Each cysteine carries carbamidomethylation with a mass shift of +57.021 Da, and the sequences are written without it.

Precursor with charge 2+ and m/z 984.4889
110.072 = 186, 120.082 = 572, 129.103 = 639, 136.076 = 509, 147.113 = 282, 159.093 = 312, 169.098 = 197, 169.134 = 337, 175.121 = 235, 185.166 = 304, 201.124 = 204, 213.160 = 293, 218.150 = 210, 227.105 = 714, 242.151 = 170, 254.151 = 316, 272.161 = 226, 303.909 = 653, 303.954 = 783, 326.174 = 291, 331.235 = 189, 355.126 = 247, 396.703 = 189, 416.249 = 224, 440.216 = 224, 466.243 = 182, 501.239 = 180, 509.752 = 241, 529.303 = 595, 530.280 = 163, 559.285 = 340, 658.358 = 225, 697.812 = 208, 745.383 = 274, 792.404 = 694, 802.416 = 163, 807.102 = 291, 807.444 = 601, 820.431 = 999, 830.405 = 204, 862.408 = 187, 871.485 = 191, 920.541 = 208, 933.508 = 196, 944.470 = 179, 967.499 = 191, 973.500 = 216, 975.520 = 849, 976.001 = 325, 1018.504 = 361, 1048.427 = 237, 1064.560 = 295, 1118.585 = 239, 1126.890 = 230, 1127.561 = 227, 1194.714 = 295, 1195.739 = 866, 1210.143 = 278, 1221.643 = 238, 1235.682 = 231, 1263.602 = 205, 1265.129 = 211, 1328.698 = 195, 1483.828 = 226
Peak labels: {"y1 +K": 147.113, "y2 +A": 218.150, "y3 +L": 331.235, "y7": 807.444, "y8 +I": 920.541, "y11 +AML": 1235.682, "b9": 1048.427, "y1-18": 129.103, "y2-17": 201.124}
Peptide: DMENDKAMLIMTMLLAK
Confidence: 90%
Modifications: none
Elemental formula: C83H146N20O26S4
Matched intensity: 14%
Bond coverage: 6 of 16
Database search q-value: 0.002
Taxon: Mus musculus
Residues whose order the peaks leave open: D1-K6, A7-L9, M11-L14

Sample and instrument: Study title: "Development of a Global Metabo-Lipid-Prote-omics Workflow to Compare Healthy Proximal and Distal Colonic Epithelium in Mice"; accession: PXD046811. Species sampled: Mus musculus. Sample details: genotype: wild type; health: healthy. Peptides were produced with trypsin as the protease. Instrument used: Q Exactive HF-X. Fragmentation used: HCD.